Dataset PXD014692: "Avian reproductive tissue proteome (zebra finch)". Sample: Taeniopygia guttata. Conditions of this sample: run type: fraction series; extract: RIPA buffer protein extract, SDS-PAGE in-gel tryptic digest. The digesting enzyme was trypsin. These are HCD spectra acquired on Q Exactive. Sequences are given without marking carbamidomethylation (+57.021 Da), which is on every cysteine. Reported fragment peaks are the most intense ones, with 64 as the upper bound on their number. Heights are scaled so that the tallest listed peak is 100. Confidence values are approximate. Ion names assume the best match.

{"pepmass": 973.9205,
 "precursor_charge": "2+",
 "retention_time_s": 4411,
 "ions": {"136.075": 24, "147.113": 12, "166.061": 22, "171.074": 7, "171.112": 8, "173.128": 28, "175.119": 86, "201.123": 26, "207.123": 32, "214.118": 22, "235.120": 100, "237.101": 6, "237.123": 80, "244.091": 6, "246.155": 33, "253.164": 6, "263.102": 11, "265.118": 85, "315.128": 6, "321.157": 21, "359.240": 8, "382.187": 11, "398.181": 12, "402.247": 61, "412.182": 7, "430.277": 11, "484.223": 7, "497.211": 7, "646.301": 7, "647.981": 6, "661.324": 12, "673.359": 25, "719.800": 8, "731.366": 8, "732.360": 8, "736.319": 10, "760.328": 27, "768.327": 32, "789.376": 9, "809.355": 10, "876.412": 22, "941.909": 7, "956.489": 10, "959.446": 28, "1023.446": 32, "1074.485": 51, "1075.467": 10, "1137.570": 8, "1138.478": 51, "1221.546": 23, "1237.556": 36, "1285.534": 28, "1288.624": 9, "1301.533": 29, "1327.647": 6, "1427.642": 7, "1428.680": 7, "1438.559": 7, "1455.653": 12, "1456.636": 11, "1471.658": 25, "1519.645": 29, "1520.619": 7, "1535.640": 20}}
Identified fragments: 175.119 [y1], 402.247 [y3], 661.324 [y6], 789.376 [y7], 876.412 [y8], 1301.533 [y11], 719.800 [y12 2+], 1535.640 [y13], 768.327 [y13 2+], 265.118 [b2], 412.182 [b3], 646.301 [b5], 237.123 [a2], 382.187 [int FPH], 497.211 [int PHFD], 136.075 [imm. Y]
Best match: TYFPHFDM[Dioxidation]SQGSDQVR, probability 0.90
Mods: dioxidation on M8
Chemical formula: C84H119N23O29S
Calculated monoisotopic mass: 1945.8265 Da
Mass error: -0.0 ppm
Share of listed intensity explained: 36%
Bonds covered: 9 of 15
Precursor neutral mass: 1945.826 Da
Order not shown by the fragments: T1-Y2, F6-M8, G11-D13, Q14-V15